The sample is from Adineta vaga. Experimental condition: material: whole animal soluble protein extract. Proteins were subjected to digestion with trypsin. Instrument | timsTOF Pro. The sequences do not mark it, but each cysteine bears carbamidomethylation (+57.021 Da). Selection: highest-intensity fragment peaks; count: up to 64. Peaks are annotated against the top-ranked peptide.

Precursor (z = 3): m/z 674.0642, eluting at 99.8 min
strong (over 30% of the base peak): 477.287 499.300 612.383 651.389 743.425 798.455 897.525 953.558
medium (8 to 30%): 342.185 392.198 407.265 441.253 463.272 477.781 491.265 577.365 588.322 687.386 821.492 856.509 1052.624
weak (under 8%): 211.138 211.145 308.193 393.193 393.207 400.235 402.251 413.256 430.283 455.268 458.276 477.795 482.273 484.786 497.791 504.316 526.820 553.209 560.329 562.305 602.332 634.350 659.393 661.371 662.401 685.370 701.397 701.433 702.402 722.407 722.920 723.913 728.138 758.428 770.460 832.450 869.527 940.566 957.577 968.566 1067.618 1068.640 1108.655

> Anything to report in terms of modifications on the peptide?
No.

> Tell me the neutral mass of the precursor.
In daltons, 2019.171, from (m/z − 1.00728) × 3.

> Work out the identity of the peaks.
m/z 402.251: y3
m/z 499.300: y4
m/z 612.383: y5
m/z 743.425: y6
m/z 856.509: y7
m/z 953.558: y8
m/z 477.287: y8++
m/z 1052.624: y9
m/z 526.820: y9++
m/z 722.407: y12++
m/z 577.365: b6
m/z 821.492: b8
m/z 968.566: b9
m/z 1067.618: b10
m/z 482.273: y4-NH3
m/z 940.566: a9
m/z 211.145: internal PI
m/z 342.185: internal PIM
m/z 392.198: internal PFF
m/z 407.265: internal VPIP
m/z 441.253: internal PVPF
m/z 455.268: internal PIMI
m/z 491.265: internal VPFF
m/z 504.316: internal PIPVP
m/z 588.322: internal PVPFF
m/z 651.389: internal PIPVPF
m/z 687.386: internal PVPFFV

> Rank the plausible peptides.
AVPIPVPFFVPIMIPVQR, near certain, 99%

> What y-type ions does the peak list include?
y3, y4, y5, y6, y7, y8, y9 and y12.

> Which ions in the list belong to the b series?
b6, b8, b9 and b10.

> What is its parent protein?
Uncharacterized protein (EDS130_LOCUS11844, A0A814CEQ7, Adineta ricciae), residues 453 to 470; number of other genes with the same peptide: 6.